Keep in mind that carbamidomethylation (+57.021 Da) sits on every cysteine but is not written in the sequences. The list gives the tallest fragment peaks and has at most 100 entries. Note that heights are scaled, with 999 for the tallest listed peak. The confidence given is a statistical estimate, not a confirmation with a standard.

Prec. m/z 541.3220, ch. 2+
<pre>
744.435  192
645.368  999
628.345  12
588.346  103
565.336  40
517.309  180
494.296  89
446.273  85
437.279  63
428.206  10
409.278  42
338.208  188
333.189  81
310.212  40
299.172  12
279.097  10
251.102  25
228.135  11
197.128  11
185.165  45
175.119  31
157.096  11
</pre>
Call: [Gln->pyro-Glu]-QLLVGAAIGTR (prob. 99%)
Modifications: cyclisation to pyroglutamate on the N-terminus
Calculated mass: 1080.6291 Da
Precursor mass error: +0.3 ppm
Matched intensity: 96%
Bond coverage: 7 of 10
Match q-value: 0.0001
Residues whose order the peaks leave open: Q1-L3, G9-T10
Ion assignments: 175.119 = y(1), 333.189 = y(3), 446.273 = y(4), 517.309 = y(5), 588.346 = y(6), 645.368 = y(7), 744.435 = y(8), 338.208 = b(3), 437.279 = b(4), 494.296 = b(5), 565.336 = b(6), 628.345 = y(7)-NH3, 197.128 = a(2), 310.212 = a(3), 409.278 = a(4), 157.096 = VG internal, 228.135 = VGA internal, 299.172 = VGAA internal

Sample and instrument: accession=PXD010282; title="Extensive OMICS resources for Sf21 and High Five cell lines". Organisms in this study: Spodoptera frugiperda and Trichoplusia ni. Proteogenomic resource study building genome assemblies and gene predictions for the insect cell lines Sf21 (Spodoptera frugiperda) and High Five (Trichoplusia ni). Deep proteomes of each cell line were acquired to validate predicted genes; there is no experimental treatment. The sample: strain: High Five; material: cells; extract: tryptic peptides, high pH reversed-phase prefractionated; method: MaxQuant Andromeda peak list, HCD FTMS. Proteins were digested with trypsin. Peaks come from MaxQuant's processed lists, in which most multiply charged fragments are given as 1+.